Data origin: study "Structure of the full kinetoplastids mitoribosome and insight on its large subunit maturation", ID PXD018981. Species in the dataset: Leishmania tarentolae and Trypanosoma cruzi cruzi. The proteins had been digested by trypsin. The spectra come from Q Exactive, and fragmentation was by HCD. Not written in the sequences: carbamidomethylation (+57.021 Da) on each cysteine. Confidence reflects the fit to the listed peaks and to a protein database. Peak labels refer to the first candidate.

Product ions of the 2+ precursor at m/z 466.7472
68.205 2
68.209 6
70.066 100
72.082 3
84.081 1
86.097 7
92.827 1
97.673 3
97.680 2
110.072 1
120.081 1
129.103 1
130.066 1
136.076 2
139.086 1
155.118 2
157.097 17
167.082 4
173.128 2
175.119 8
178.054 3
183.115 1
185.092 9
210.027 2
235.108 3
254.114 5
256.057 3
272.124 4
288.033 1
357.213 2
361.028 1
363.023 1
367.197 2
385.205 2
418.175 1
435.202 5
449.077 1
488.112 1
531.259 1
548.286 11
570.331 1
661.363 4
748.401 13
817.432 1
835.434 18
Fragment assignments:
  175.119 y1+
  435.202 y3+
  548.286 y4+
  661.363 y5+
  748.401 y6+
  835.434 y7+
  185.092 b2+
  272.124 b3+
  385.205 b4+
  418.175 y3-NH3+
  531.259 y4-NH3+
  167.082 b2-H2O+
  254.114 b3-H2O+
  367.197 b4-H2O+
  157.097 a2+
  357.213 a4+
  70.066 immonium P
  86.097 immonium L/I
First choice: PSSIIMER - confident, 99%
Molecular formula: C39H69N11O13S | Mass error: +0.2 ppm | Matched intensity: 81% | Precursor neutral mass: 931.480 Da | Specificity: one end was not made by the enzyme | Stretches of unproven order: M6-E7